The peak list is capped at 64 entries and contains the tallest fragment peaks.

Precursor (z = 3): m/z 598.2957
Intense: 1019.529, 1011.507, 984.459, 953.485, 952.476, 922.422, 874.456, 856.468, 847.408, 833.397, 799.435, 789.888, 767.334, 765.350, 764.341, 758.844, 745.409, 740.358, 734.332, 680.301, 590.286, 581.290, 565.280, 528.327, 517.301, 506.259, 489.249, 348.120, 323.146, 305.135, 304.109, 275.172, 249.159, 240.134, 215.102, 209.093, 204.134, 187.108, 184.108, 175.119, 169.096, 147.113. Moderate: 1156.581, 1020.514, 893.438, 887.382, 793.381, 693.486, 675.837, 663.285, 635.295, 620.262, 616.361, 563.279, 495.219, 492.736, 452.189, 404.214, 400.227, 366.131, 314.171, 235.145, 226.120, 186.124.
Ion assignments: 147.113 [y1 +K]; 528.327 [y4 +PQR]; 799.435 [y7 +PSS]; 400.227 [y7 2+]; 856.468 [y8 +G]; 1019.529 [y9 +Y]; 1156.581 [y10 +H]; 675.837 [y12 2+ +GH]; 740.358 [y13 2+ +E]; 789.888 [y14 2+ +V]; 847.408 [y15 2+ +D]; 215.102 [b2 +VD]; 314.171 [b3 +V]; 187.108 [a2]
Likeliest peptide: VDVEGHHYGPSSPQRK
Confidence in the match: confident
PTMs: none | Monoisotopic mass: 1791.8652 Da | Precursor mass error: +0.0 ppm | Explained intensity: 23% | Cleavages seen: 10 of 15 | Source protein: Glycerophosphocholine choline phosphodiesterase ENPP6 (ENPP6, F1N5C8) | Protein positions: 192-207 | Precursor neutral mass: 1791.865 Da | Residues whose order the peaks leave open: G5-H6, P10-S12, P13-R15

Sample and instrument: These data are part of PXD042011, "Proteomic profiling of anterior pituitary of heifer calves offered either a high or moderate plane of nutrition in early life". Sampled organism(s): Bos taurus. Conditions of this sample: material: anterior pituitary; time: 21 weeks of age. Protein cleavage by trypsin. The spectra come from Q Exactive HF, and fragmentation was by HCD.